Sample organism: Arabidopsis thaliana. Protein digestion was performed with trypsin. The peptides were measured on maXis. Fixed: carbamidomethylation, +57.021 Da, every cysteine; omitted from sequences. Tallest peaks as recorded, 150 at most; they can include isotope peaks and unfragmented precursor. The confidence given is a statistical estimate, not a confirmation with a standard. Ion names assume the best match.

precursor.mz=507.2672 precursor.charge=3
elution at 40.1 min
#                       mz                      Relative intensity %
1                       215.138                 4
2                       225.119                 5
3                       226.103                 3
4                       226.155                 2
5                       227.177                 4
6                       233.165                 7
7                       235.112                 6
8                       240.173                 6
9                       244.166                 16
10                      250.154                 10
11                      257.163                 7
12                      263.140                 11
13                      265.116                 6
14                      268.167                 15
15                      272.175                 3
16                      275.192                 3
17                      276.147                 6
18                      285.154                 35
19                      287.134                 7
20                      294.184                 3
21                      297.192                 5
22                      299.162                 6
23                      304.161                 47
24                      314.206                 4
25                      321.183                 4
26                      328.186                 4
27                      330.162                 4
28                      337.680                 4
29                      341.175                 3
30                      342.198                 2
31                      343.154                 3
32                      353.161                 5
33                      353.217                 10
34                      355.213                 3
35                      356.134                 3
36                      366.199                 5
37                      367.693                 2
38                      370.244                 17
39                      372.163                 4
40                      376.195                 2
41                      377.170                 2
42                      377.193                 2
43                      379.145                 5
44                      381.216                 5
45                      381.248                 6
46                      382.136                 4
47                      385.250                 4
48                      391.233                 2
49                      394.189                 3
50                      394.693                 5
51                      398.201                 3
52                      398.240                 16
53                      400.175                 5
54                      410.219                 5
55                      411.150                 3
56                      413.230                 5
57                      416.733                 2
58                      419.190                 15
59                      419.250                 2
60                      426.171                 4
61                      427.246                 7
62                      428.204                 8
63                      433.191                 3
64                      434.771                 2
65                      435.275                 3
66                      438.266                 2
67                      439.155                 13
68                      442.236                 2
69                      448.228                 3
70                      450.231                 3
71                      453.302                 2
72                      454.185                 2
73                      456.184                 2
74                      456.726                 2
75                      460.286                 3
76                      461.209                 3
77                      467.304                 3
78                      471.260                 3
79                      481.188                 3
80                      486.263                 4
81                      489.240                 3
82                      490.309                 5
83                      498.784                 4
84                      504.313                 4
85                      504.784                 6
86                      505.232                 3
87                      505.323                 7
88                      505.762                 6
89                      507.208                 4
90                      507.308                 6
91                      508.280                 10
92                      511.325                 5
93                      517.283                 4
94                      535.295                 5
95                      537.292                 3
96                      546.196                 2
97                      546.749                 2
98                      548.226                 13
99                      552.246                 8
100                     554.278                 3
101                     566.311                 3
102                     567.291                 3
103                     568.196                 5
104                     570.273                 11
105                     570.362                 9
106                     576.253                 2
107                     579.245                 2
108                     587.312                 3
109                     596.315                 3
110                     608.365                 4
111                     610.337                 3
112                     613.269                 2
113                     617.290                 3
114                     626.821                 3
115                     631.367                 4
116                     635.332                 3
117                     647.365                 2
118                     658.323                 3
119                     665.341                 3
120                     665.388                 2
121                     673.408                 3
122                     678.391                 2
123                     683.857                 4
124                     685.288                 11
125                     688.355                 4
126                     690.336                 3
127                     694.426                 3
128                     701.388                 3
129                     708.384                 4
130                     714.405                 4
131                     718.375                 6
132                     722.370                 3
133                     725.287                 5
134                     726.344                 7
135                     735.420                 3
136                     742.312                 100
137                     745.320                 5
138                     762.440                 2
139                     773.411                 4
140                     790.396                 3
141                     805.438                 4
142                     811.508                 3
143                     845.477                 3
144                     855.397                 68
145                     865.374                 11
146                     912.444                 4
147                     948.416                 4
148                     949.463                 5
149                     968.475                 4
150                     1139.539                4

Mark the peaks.
742.31 y6+
855.40 y7+
304.16 y2+
285.15 int LGN
398.24 int LLGN
268.17 b3+
419.19 y3+
548.23 y4+
439.16 int GHED
685.29 y5+
570.27 y10++
250.15 b3-H2O+
428.20 y7++
287.13 y2-NH3+
240.17 a3+
381.25 b4+
535.30 b6-NH3+
725.29 y6-NH3+
968.48 y8+
382.14 int HED
1139.54 y10+
227.18 int LL
343.15 y5++
626.82 y11++
438.27 b5+
665.39 b7+

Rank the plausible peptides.
GPLLGNIIGHEDER
Confidence in the match: secure, 99%
Alternatives: nothing close

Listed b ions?
b3, b4, b5 and b7.